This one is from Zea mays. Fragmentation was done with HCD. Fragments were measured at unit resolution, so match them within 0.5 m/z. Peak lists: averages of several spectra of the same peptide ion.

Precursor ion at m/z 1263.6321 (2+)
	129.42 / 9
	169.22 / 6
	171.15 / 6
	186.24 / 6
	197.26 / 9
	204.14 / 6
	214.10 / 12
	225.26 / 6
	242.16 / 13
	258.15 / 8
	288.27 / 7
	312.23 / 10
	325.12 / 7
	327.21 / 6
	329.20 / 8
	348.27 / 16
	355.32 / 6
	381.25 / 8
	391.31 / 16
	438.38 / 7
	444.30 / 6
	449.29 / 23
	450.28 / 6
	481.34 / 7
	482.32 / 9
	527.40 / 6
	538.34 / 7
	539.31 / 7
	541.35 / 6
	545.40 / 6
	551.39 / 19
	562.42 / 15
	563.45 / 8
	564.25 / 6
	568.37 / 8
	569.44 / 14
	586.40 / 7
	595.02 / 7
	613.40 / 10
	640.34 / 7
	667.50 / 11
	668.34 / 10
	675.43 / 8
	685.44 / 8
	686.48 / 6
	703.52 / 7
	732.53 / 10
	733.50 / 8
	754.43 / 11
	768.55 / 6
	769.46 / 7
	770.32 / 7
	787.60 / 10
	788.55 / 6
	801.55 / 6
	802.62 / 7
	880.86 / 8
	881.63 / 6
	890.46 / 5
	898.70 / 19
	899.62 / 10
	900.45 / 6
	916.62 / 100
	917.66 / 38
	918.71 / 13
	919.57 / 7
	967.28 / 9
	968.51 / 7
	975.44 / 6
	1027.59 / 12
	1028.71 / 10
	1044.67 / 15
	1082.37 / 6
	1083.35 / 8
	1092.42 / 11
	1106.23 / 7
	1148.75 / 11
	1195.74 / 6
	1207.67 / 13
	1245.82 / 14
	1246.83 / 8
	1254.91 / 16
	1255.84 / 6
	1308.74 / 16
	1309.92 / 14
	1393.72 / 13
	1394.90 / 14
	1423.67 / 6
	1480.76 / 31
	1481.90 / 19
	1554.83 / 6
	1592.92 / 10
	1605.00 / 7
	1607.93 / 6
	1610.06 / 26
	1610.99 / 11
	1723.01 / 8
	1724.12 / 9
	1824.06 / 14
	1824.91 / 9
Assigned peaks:
214.10 a2
225.26 b2-17
242.16 b2
312.23 b3-17
329.20 b3
348.27 y4
449.29 y5
450.28 y5 isotope
545.40 y6-17
562.42 y6
586.40 b6-18
675.43 y7 or a7
685.44 b7-18
703.52 b7
732.53 y8
787.60 b8-17
788.55 b8-17 isotope
801.55 y9-18
916.62 y10
1027.59 y11-17
1044.67 y11
1207.67 y12
1254.91 p-18^2+
1308.74 y13
1309.92 y13 isotope
1423.67 y14
1480.76 y15
1481.90 y15 isotope
1592.92 b15-18 or y16-17
1723.01 y17
1724.12 y17 isotope
1824.06 y18
1824.91 y18 isotope
Putative peptide: QISSTSVTLEGDTYQPSGLLTGGSK (prob. 99%)
Modifications: none
Chemical formula: C107H176N28O42
Bond coverage: 14 of 24
Residues whose order the peaks leave open: Q1-I2, S4-V7, L9-E10, P16-S17, G18-L19, G22-K25